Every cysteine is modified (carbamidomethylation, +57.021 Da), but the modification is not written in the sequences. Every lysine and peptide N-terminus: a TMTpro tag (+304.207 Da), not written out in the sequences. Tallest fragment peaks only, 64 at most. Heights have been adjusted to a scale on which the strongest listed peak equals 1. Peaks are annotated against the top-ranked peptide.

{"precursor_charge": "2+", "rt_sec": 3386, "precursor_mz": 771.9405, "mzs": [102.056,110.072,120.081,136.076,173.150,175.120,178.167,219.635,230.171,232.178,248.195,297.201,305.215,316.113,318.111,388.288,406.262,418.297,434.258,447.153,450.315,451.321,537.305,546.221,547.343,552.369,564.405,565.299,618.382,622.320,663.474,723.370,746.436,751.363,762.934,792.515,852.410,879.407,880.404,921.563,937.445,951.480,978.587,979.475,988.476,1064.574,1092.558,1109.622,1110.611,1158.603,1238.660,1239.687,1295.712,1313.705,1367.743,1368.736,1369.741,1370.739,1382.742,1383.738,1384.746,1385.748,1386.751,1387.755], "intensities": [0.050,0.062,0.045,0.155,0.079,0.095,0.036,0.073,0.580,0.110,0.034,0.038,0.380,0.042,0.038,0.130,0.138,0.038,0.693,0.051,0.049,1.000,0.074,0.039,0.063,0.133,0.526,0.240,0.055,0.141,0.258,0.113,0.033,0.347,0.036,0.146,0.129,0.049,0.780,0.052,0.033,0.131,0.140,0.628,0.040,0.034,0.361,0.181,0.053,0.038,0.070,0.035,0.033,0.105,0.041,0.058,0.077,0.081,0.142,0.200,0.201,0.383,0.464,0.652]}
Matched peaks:
451.321 → y1 +K
564.405 → y2 +L
663.474 → y3 +V
792.515 → y4 +E
921.563 → y5 +E
978.587 → y6 +G
1109.622 → y7 +M
434.258 → b1 +E
565.299 → b2 +M
622.320 → b3 +G
751.363 → b4 +E
880.404 → b5 +E
979.475 → b6 +V
1092.558 → b7 +L
406.262 → a1
537.305 → a2
723.370 → a4
852.410 → a5
951.480 → a6
762.934 → precursor-H2O²⁺
316.113 → int GEE
318.111 → int MGE
447.153 → int MGEE
102.056 → Imm-E
305.215 → intact tag
Top hit: EMGEEVLK, 0.99
Monoisotopic mass: 1541.8620 Da
Precursor error: +2.9 ppm
Share of listed intensity explained: 59%
Backbone bonds with an ion: 7 of 7
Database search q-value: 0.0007
Stretches of unproven order: none

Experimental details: The biological source of the sample is Arabidopsis thaliana. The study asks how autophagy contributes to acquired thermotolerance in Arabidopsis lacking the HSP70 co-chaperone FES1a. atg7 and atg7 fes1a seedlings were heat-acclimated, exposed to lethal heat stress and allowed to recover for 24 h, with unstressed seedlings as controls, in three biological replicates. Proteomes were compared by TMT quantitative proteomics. The proteins had been digested by trypsin. The spectra come from Q Exactive HF, and fragmentation was by HCD.